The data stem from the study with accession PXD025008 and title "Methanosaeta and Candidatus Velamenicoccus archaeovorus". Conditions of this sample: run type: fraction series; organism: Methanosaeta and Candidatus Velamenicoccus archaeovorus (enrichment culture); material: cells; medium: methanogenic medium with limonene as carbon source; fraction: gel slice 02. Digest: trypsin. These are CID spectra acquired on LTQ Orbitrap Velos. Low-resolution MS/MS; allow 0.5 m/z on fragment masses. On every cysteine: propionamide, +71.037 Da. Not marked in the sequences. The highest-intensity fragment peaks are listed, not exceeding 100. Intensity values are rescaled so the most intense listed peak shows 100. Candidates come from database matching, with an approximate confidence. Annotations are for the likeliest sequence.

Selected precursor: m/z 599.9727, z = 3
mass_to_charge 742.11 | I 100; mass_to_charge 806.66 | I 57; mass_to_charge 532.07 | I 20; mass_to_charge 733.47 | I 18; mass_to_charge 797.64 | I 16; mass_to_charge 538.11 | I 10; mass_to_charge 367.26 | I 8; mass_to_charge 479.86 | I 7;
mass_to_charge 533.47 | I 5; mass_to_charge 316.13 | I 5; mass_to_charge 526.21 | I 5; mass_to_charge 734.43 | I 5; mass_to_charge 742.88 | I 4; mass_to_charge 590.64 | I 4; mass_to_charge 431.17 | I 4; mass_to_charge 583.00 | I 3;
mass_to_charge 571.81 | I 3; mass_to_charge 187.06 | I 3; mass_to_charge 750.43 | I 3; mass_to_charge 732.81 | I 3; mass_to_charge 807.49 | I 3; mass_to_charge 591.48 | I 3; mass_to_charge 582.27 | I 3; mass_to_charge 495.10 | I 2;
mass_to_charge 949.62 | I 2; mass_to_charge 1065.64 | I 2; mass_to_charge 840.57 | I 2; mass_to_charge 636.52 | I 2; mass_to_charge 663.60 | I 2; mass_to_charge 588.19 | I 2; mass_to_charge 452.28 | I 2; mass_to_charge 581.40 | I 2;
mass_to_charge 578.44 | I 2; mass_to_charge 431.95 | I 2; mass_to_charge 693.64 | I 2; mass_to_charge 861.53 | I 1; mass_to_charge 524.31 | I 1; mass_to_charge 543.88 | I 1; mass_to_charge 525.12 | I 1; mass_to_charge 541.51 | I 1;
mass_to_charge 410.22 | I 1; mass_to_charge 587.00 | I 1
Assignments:
  733.47 y7
  367.26 y7 2+
  861.53 y8
  431.17 y8 2+
  479.86 y9 2+
  571.81 y11 2+
  742.11 y14 2+
  495.10 y14 3+
  806.66 y15 2+
  538.11 y15 3+
  187.06 b2
  316.13 b3
  1065.64 b10
  533.47 b10 2+
  797.64 y15-H2O 2+
  532.07 y15-H2O 3+
Possible sequences:
- SVEPDKPSPQPM[Oxidation]GTAIK: high
PTMs: oxidation on M12; Error: -0.9 ppm; Explained intensity: 82%; Bonds covered: 6 of 16; Observed mass: 1796.896 Da; Residues the ladder does not order: S1-V2, P4-K6, P7-S8, P11-K17